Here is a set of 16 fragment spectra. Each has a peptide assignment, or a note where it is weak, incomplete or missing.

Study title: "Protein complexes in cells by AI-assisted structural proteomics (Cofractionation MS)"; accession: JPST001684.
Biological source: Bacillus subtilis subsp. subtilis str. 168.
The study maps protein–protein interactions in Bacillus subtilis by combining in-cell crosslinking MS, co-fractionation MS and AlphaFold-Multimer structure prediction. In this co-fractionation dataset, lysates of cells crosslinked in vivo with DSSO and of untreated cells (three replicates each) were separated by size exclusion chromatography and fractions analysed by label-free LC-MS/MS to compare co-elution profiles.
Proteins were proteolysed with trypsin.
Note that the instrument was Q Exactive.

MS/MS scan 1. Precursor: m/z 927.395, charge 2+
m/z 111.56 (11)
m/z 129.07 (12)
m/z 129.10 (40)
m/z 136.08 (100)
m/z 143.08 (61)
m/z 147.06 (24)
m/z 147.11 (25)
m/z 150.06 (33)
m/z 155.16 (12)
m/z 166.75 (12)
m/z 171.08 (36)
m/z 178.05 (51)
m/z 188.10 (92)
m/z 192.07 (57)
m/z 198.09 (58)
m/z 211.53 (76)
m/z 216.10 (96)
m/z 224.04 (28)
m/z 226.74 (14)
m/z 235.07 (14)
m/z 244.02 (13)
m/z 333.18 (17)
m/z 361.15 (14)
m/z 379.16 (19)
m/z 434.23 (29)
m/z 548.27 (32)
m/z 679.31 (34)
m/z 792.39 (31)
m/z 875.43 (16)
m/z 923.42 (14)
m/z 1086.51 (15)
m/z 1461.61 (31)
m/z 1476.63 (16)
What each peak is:
m/z 129.10: y1-H2O
m/z 136.08: Y immonium
m/z 147.11: y1
m/z 188.10: a2
m/z 198.09: b2-H2O
m/z 216.10: b2
m/z 333.18: y3
m/z 361.15: b3-H2O
m/z 434.23: y4
m/z 548.27: y5
m/z 679.31: y6
m/z 792.39: y7
m/z 875.43: y8-CH4SO
m/z 1086.51: y9
Leading candidate: NTYGTGC[+71.0371]FM[+15.9949]LMNTGEK
Probability: 90%
Could also be: none
Taxon: Bacillus subtilis

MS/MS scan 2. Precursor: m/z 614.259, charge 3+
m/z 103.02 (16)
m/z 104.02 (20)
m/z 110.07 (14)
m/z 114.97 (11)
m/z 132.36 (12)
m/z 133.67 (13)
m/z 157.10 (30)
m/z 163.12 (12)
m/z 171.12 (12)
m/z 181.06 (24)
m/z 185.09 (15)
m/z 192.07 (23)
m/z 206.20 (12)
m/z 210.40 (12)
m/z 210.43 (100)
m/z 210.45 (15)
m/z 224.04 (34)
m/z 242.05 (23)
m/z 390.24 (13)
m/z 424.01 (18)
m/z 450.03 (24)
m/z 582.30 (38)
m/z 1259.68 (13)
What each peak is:
m/z 110.07: H immonium
m/z 582.30: y4
Leading candidate: EDPSC[+71.0371]AVDM[+15.9949]SHPFYR
Probability: 60%
Could also be: none

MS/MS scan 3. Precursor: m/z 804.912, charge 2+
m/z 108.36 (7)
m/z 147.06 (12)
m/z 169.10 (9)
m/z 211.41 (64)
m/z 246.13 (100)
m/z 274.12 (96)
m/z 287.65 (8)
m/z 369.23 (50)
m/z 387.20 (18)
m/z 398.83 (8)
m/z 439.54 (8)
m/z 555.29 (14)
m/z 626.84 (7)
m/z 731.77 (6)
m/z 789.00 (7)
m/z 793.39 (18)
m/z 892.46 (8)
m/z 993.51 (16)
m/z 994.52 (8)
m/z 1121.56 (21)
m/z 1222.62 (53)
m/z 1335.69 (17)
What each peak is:
m/z 147.06: a1
m/z 246.13: a2
m/z 274.12: b2
m/z 369.23: y3
m/z 387.20: b3
m/z 555.29: y5
m/z 793.39: y7
m/z 892.46: y8
m/z 993.51: y9
m/z 1121.56: y11
m/z 1222.62: y12
m/z 1335.69: y13
Leading candidate: C[+71.0371]VITGATVTHGEPPR
Probability: 90%
Could also be: none
Taxon: Bacillus subtilis

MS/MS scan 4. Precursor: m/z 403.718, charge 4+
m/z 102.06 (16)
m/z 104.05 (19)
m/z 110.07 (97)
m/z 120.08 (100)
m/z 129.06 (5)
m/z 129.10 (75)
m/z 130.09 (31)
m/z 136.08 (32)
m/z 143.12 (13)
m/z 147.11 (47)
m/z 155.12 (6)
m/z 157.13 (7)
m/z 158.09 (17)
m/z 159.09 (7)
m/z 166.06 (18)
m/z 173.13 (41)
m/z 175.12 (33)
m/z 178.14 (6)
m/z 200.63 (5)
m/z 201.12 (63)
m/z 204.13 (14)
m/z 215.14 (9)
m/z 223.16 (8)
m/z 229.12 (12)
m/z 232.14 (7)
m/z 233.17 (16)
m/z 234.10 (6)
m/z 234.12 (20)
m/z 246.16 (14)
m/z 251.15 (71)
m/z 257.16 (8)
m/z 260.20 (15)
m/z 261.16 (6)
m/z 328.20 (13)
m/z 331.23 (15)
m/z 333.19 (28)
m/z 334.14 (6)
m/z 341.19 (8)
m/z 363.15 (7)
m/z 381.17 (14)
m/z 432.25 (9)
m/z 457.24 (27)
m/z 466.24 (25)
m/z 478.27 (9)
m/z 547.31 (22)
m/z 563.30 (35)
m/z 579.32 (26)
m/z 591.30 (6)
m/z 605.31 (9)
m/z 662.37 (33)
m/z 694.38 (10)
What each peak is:
m/z 102.06: E immonium
m/z 104.05: M immonium
m/z 110.07: H immonium
m/z 158.09: y1-NH3
m/z 159.09: W immonium
m/z 175.12: y1
m/z 232.14: y2
m/z 257.16: b2
m/z 328.20: b3
m/z 333.19: y3
m/z 381.17: internal-GWH
m/z 432.25: y4
m/z 457.24: b4
m/z 563.30: y5
m/z 662.37: y6
Leading candidate: KQAELGWHVMVTGR
Probability: 99%
Could also be: none
Explained intensity: 32%; Taxon: Bacillus subtilis

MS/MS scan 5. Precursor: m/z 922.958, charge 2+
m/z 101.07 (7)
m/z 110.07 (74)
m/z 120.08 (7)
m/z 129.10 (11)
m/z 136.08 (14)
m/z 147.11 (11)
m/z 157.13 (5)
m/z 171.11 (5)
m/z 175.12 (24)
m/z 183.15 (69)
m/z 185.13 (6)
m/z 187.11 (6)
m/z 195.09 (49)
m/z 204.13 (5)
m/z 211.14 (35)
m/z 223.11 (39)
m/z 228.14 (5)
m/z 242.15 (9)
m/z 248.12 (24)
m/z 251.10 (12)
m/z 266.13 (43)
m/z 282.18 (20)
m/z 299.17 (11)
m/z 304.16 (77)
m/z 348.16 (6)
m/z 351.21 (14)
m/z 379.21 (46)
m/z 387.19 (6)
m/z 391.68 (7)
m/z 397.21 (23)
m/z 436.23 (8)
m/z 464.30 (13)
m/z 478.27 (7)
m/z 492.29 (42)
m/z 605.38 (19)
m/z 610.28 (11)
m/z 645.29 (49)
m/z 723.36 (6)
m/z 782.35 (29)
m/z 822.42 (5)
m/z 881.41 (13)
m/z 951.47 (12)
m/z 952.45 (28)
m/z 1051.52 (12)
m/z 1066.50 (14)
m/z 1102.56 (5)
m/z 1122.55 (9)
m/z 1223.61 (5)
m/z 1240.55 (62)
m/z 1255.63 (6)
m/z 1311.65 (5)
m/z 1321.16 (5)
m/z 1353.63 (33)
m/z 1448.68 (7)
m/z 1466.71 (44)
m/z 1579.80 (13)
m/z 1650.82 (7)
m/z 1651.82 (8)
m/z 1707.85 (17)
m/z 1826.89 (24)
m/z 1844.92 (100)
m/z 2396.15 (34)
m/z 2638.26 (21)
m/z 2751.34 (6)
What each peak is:
m/z 110.07: H immonium
m/z 120.08: F immonium
m/z 157.13: internal-AL-CO
m/z 175.12: y1
m/z 185.13: internal-AL
m/z 195.09: b2
m/z 242.15: internal-GAL
m/z 248.12: b3-H2O
m/z 266.13: b3
m/z 351.21: a4
m/z 379.21: b4
m/z 436.23: y4
m/z 464.30: a5
m/z 492.29: b5
m/z 605.38: b6
m/z 610.28: y5
m/z 723.36: y6
m/z 822.42: y7
m/z 951.47: y8
m/z 1066.50: y9
m/z 1122.55: b10
m/z 1240.55: y10
m/z 1353.63: y11
m/z 1448.68: b13-H2O
m/z 1466.71: b13
m/z 1579.80: y13
m/z 1650.82: y14
m/z 1651.82: y14 isotope
m/z 1707.85: y15
m/z 1844.92: precursor
Leading candidate: HGALLIC[+71.0371]DEVIC[+71.0371]GFGR
Probability: 90%
Could also be: none
Taxon: Bacillus subtilis

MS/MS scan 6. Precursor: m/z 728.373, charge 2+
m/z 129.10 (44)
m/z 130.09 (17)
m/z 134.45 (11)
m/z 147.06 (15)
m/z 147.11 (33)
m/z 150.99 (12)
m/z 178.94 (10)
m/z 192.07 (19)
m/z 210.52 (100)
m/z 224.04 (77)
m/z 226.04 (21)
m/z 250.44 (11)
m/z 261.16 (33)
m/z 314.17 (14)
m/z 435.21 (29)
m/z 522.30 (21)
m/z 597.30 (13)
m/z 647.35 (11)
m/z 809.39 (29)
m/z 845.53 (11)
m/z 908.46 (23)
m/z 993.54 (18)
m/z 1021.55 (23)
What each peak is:
m/z 129.10: y1-H2O
m/z 130.09: y1-NH3
m/z 147.11: y1
m/z 261.16: y2
m/z 435.21: y3
m/z 597.30: b6
m/z 647.35: y5
m/z 809.39: b8
m/z 908.46: b9
m/z 1021.55: b10
Leading candidate: AGRTPNPDVLC[+71.0371]NK
Probability: 90%
Could also be: none
Taxon: Bacillus subtilis

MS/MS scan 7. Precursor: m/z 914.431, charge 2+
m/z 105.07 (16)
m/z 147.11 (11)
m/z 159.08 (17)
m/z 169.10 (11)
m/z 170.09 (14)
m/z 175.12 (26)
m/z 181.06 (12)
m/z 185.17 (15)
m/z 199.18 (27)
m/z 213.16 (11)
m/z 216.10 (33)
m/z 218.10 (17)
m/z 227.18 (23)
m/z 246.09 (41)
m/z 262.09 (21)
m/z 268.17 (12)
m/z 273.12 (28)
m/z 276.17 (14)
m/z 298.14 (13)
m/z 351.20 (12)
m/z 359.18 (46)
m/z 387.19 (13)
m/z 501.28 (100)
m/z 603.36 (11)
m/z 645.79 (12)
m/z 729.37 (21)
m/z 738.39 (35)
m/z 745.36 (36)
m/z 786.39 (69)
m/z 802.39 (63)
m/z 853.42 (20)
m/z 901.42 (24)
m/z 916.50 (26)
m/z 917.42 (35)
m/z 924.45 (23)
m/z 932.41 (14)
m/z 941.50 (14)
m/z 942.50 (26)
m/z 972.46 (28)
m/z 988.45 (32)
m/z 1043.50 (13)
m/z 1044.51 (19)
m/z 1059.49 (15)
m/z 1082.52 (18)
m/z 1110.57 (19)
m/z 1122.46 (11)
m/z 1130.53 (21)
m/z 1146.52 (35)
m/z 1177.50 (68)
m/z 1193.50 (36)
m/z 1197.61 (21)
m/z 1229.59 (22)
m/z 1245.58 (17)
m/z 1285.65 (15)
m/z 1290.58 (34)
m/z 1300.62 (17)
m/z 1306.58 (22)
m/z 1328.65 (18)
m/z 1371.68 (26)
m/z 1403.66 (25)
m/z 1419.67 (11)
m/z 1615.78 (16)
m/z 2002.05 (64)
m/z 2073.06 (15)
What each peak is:
m/z 175.12: y1
m/z 216.10: b2
m/z 273.12: b3
Leading candidate: SQGADSSSFDMIVASGLR
Probability: 60%
Could also be: none

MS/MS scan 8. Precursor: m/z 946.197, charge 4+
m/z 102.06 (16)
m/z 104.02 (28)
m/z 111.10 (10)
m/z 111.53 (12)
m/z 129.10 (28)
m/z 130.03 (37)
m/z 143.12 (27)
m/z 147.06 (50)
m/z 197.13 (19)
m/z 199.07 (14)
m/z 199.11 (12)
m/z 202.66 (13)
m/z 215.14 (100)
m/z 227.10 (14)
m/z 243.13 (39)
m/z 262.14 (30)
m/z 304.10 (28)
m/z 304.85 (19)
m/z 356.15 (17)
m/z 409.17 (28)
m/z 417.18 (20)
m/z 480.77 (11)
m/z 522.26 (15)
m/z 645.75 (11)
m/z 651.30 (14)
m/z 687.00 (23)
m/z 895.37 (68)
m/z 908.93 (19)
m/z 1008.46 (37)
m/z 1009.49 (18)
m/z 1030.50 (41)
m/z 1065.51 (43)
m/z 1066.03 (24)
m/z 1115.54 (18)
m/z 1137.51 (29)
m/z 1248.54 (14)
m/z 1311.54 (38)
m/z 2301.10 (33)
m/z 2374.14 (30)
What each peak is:
m/z 102.06: a1
m/z 129.10: y1-H2O
m/z 199.11: internal-PE-CO
m/z 215.14: a2
m/z 227.10: internal-PE
m/z 243.13: b2
m/z 262.14: y2
m/z 304.10: internal-C[+71.0371]E
m/z 356.15: internal-PEE
m/z 409.17: y3
m/z 417.18: internal-C[+71.0371]EL
m/z 522.26: y4
m/z 651.30: y5
m/z 687.00: b17³⁺
m/z 895.37: y7
m/z 1008.46: y8
m/z 1137.51: y9
m/z 1311.54: y10
Leading candidate: EIPEEYKEQAEELRNSLIEAVC[+71.0371]ELDEELM[+15.9949]DK
Probability: 90%
Could also be: none
Taxon: Bacillus subtilis

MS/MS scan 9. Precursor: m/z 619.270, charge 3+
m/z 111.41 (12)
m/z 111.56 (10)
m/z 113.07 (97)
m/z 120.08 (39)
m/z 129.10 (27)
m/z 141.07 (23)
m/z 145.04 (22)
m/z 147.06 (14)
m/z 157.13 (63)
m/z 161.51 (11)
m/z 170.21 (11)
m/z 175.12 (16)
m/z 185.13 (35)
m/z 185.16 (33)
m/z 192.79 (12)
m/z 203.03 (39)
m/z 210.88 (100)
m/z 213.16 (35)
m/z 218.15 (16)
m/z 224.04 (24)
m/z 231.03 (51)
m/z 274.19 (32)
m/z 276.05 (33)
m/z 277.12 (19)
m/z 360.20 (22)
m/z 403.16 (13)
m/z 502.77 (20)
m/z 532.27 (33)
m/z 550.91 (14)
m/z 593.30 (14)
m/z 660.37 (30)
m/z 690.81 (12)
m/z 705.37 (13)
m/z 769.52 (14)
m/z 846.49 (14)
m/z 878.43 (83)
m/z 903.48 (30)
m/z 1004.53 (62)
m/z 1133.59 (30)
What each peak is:
m/z 175.12: y1
m/z 690.81: y12²⁺
Leading candidate: EMSQWM(ox)DTAAALNESR
Probability: 55%
Could also be: none

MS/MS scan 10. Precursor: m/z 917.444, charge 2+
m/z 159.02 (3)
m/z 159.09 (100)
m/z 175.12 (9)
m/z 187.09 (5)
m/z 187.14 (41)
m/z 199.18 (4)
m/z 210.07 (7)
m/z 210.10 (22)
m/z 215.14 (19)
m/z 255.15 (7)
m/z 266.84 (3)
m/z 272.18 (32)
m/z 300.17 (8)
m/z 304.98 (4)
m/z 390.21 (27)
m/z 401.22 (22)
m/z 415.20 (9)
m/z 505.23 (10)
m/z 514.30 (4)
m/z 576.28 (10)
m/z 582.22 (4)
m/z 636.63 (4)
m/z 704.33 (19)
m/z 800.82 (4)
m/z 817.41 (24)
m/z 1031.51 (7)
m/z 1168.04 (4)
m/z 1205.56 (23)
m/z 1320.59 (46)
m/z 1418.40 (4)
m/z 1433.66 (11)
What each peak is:
m/z 159.09: W immonium
m/z 175.12: y1
m/z 187.14: a2
m/z 215.14: b2
m/z 272.18: internal-IW-CO
m/z 300.17: internal-IW
m/z 390.21: y4
m/z 401.22: b3
m/z 415.20: internal-WID
m/z 505.23: y5
m/z 514.30: b4
m/z 576.28: y6
m/z 704.33: y7
m/z 817.41: y8
m/z 1031.51: y10
m/z 1205.56: y11
m/z 1320.59: y12
m/z 1433.66: y13
Leading candidate: TIWIDC[+71.0371]DVIQADGGTR
Probability: 90%
Could also be: none
Taxon: Bacillus subtilis

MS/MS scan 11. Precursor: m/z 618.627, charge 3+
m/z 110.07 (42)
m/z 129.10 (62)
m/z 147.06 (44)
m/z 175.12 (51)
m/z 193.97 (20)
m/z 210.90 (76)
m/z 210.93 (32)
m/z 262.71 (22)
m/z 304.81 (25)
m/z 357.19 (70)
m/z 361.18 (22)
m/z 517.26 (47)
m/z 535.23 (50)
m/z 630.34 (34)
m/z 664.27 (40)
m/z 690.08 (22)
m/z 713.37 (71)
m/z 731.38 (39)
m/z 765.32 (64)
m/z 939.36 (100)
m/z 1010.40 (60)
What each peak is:
m/z 175.12: y1
m/z 357.19: b6-H2O²⁺
m/z 361.18: y3
m/z 517.26: b4
m/z 535.23: y4
m/z 630.34: b5
m/z 664.27: y5
m/z 713.37: b6-H2O
m/z 731.38: b6
m/z 765.32: y6
m/z 939.36: y7
m/z 1010.40: y8
Leading candidate: M[+15.9949]RVNITLAC[+71.0371]TEC[+71.0371]GER
Probability: 90%
Could also be: none
Taxon: Bacillus subtilis

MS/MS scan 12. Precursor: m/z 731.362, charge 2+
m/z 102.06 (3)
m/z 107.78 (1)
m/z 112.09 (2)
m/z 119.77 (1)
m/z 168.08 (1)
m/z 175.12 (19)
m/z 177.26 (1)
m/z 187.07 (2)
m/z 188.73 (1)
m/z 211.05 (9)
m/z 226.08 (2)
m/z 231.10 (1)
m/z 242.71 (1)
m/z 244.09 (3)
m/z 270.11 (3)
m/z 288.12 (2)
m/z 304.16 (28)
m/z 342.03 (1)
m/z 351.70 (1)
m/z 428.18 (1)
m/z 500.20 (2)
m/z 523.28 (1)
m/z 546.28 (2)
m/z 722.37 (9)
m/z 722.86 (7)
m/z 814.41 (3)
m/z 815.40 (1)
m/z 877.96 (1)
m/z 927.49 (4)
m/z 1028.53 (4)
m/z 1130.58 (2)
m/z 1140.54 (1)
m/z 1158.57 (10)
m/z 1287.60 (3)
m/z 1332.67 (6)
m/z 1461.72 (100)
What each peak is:
m/z 102.06: a1
m/z 112.09: R-NH3 immonium
m/z 175.12: y1
m/z 187.07: b2
m/z 231.10: internal-TE
m/z 270.11: b3-H2O
m/z 288.12: b3
m/z 304.16: y2
m/z 500.20: b5-H2O
m/z 523.28: y8²⁺
m/z 546.28: y4
m/z 722.86: precursor-NH3²⁺
m/z 814.41: y6-NH3
m/z 927.49: y7-NH3
m/z 1028.53: y8-NH3
m/z 1140.54: b10-H2O
m/z 1158.57: b10
m/z 1287.60: b11
m/z 1332.67: y11
m/z 1461.72: precursor
Leading candidate: EGTETIERLEER
Probability: 99%
Could also be: none
Explained intensity: 84%; Taxon: Bacillus subtilis

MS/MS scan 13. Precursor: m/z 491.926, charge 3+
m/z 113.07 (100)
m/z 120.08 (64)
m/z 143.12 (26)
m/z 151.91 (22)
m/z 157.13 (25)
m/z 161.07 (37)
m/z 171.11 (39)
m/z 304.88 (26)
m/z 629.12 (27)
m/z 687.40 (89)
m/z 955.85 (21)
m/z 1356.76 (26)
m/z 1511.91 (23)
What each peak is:
m/z 143.12: a2
m/z 171.11: b2
Leading candidate: GLVAIDATC[+71.0371]PDVTK
Probability: 60%
Could also be: none

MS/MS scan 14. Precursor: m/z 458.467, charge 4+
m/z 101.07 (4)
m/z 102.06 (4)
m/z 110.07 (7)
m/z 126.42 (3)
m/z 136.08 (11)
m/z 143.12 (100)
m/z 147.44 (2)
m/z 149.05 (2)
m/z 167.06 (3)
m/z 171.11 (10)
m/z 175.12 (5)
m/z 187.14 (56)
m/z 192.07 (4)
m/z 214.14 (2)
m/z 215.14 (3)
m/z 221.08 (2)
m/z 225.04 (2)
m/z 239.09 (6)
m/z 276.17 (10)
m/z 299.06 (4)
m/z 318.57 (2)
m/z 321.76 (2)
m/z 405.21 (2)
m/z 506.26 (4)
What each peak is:
m/z 101.07: Q immonium
m/z 136.08: Y immonium
m/z 187.14: a2
m/z 215.14: b2
m/z 506.26: b4
Leading candidate: TIYQYTADIKMFYC[+71.0371]
Probability: 60%
Could also be: none

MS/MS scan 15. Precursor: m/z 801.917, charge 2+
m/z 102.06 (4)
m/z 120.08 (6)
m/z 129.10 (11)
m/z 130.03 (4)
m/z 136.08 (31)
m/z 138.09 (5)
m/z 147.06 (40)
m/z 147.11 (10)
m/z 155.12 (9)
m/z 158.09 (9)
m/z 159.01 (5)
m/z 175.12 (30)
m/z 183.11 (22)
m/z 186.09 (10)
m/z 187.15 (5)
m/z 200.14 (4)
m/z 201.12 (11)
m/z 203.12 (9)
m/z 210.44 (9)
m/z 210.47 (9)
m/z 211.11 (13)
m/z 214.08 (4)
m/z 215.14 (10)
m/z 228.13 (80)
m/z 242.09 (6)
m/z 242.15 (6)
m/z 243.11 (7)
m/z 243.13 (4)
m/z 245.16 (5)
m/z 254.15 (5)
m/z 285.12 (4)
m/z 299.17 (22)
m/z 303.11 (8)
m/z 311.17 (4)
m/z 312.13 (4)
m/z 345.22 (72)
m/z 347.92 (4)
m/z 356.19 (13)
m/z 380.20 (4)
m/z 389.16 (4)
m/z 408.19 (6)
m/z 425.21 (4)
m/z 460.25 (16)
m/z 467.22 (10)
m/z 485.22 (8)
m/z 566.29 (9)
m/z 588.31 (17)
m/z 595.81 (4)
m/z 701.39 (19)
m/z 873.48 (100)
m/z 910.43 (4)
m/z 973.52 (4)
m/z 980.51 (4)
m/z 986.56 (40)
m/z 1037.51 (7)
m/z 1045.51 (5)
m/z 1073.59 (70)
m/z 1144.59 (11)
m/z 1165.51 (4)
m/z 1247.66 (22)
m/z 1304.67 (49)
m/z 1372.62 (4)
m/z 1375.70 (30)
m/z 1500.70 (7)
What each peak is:
m/z 158.09: y1-NH3
m/z 175.12: y1
m/z 183.11: internal-SL-H2O
m/z 186.09: internal-NA
m/z 187.15: internal-TL-CO
m/z 200.14: a2
m/z 201.12: internal-SL
m/z 211.11: b2-NH3
m/z 215.14: internal-TL
m/z 228.13: b2
m/z 242.15: internal-LQ
m/z 243.11: internal-NAG
m/z 299.17: b3
m/z 303.11: internal-AGC[+71.0371]
m/z 345.22: y3
m/z 356.19: b4
m/z 460.25: y4
m/z 588.31: y5
m/z 701.39: y6
m/z 873.48: y8
m/z 986.56: y9
m/z 1073.59: y10
m/z 1304.67: y12
m/z 1375.70: y13
Leading candidate: LNAGC[+71.0371]SLATLQDGLR
Probability: 90%
Could also be: none
Taxon: Bacillus subtilis

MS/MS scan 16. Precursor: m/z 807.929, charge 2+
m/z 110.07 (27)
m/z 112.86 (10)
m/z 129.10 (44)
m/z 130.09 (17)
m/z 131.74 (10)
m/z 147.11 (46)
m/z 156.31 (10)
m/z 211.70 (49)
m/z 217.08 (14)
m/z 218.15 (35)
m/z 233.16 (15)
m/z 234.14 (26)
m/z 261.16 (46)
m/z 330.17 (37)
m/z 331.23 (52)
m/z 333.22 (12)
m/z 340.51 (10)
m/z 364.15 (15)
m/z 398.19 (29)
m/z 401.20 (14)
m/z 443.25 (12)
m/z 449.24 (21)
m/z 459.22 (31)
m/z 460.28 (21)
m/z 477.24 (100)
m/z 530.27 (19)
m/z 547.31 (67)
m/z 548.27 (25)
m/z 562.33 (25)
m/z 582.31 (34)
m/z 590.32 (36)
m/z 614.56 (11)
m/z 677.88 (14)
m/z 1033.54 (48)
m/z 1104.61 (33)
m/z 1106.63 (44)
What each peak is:
m/z 110.07: H immonium
m/z 129.10: y1-H2O
m/z 130.09: y1-NH3
m/z 147.11: y1
m/z 234.14: y2
m/z 333.22: y3
m/z 398.19: b3
m/z 582.31: b5
m/z 677.88: y13²⁺
m/z 1033.54: y10
m/z 1104.61: y11
Leading candidate: M(ox)IHLAPNTSSTIVSK
Probability: 99%
Could also be: none
Explained intensity: 31%; Taxon: Bacillus subtilis